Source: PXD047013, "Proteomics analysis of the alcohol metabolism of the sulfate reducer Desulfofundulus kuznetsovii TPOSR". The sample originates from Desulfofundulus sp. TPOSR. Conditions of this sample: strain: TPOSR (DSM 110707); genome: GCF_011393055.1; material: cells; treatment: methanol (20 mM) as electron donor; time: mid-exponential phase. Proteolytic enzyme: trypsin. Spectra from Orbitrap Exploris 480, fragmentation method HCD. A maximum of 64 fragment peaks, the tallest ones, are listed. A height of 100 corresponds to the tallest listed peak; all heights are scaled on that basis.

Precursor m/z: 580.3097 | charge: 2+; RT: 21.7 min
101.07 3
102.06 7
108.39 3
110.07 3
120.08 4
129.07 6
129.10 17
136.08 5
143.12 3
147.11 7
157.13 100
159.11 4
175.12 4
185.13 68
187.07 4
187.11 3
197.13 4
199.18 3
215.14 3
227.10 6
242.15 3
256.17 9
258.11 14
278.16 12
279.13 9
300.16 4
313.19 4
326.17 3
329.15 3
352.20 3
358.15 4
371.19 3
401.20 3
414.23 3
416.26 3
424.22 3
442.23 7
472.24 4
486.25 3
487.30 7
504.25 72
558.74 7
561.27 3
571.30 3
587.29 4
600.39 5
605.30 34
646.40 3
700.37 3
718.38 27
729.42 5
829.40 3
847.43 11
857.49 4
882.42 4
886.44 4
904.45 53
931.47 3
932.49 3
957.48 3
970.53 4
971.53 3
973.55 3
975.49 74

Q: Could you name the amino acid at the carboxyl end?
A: Lysine (K).

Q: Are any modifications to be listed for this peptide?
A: No.

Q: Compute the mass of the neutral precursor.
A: Subtract 1.00728 from the m/z and multiply the result by 2: 1158.605 Da.

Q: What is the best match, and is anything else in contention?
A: ALAGEITPEMK (prob. 99%)

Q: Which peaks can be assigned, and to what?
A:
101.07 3 int(AG-CO)
102.06 7 Imm-E
108.39 3 ?
110.07 3 ?
120.08 4 ?
129.07 6 int(AG)
129.10 17 y1-H2O
136.08 5 ?
143.12 3 ?
147.11 7 y1
157.13 100 a2
159.11 4 ?
175.12 4 ?
185.13 68 b2
187.07 4 int(GE)
187.11 3 ?
197.13 4 int(IT-H2O)
199.18 3 ?
215.14 3 int(IT)
227.10 6 int(PE)
242.15 3 int(LAG)
256.17 9 b3
258.11 14 int(AGE)
278.16 12 y2
279.13 9 ?
300.16 4 int(GEI)
313.19 4 b4
326.17 3 ?
329.15 3 ?
352.20 3 ?
358.15 4 int(PEM)
371.19 3 int(LAGE)
401.20 3 int(GEIT)
414.23 3 a5
416.26 3 ?
424.22 3 y7++
442.23 7 b5
472.24 4 ?
486.25 3 ?
487.30 7 ?
504.25 72 y4
558.74 7 ?
561.27 3 ?
571.30 3 precursor-H2O++
587.29 4 y5-H2O
600.39 5 ?
605.30 34 y5
646.40 3 ?
700.37 3 y6-H2O
718.38 27 y6
729.42 5 ?
829.40 3 ?
847.43 11 y7
857.49 4 ?
882.42 4 ?
886.44 4 y8-H2O
904.45 53 y8
931.47 3 ?
932.49 3 ?
957.48 3 y9-H2O
970.53 4 ?
971.53 3 ?
973.55 3 ?
975.49 74 y9

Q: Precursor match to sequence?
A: The theoretical m/z is 580.3050, which gives an error of +8.1 ppm.